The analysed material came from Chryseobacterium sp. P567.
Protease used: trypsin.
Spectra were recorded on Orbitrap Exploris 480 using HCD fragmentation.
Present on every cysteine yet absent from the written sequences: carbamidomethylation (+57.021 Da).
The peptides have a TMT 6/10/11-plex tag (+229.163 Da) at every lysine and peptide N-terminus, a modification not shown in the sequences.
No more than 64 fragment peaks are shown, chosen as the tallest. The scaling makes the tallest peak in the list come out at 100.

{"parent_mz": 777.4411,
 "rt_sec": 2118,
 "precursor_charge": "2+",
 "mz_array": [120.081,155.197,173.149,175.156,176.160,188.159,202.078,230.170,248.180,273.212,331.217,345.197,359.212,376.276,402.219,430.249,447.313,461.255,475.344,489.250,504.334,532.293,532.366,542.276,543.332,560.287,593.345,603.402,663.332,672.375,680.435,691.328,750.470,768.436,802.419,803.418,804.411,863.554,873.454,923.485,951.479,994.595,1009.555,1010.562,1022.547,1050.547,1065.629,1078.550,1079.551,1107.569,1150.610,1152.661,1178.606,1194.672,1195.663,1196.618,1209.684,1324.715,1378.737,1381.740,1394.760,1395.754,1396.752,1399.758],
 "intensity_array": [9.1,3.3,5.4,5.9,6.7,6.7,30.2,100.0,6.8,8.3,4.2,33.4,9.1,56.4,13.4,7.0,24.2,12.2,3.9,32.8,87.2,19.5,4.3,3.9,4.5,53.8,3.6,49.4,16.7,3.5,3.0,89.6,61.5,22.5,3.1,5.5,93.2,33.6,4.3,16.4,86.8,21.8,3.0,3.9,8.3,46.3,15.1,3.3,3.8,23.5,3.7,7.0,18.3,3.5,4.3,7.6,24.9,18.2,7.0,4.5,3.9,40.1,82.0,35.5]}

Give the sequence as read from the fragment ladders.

The precursor sits at m/z 777.4411 with charge 2+, so the neutral mass is 1552.868 Da.

y ions in order from the C-terminus, measured from water plus a proton (19.018):
y1 376.276: +357.258 = K(+229.16)
y2 447.313: +71.037 = A
y3 504.334: +57.021 = G
y4 603.402: +99.068 = V
y5 750.470: +147.068 = F
y6 863.554: +113.084 = L/I
y7 994.595: +131.041 = M
y8 1065.629: +71.034 = A
y9 1152.661: +87.032 = S
y10 1209.684: +57.023 = G
Final y -> MH+: 344.19 = tentatively D, after taking off the terminal +229.16

b ions: N-terminus first, starting mass one proton (1.007):
b1 345.197: +344.190 = tentatively D, after taking off the terminal +229.16
b2 402.219: +57.022 = G
b3 489.250: +87.031 = S
b4 560.287: +71.037 = A
b5 691.328: +131.041 = M
b6 804.411: +113.083 = L/I
b7 951.479: +147.068 = F
b8 1050.547: +99.068 = V
b9 1107.569: +57.022 = G
b10 1178.606: +71.037 = A
The gap from the last b ion to the whole peptide (MH+, less water) is 357.26, which corresponds to K(+229.16)

Partial sequence: <gap 344.190>GSAMLFVGAK. L = Leu or Ile.

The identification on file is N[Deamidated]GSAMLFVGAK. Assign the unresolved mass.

- [TMT6plex]-N[Deamidated]: calculated 344.190, observed 344.190
The peptide's calculated mass is 1552.869 Da.

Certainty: very high
Annotation: 376.28 y(1); 447.31 y(2); 504.33 y(3); 603.40 y(4); 750.47 y(5); 863.55 y(6); 994.60 y(7); 1065.63 y(8); 1152.66 y(9); 1209.68 y(10); 345.20 b(1); 402.22 b(2); 489.25 b(3); 560.29 b(4); 691.33 b(5); 804.41 b(6); 951.48 b(7); 1050.55 b(8); 1107.57 b(9); 1178.61 b(10); 542.28 b(4)-H2O; 461.26 a(3); 532.29 a(4); 663.33 a(5); 923.49 a(7); 1022.55 a(8); 1150.61 a(10); 768.44 p-H2O^2+; 120.08 imm(F); 230.17 intact tag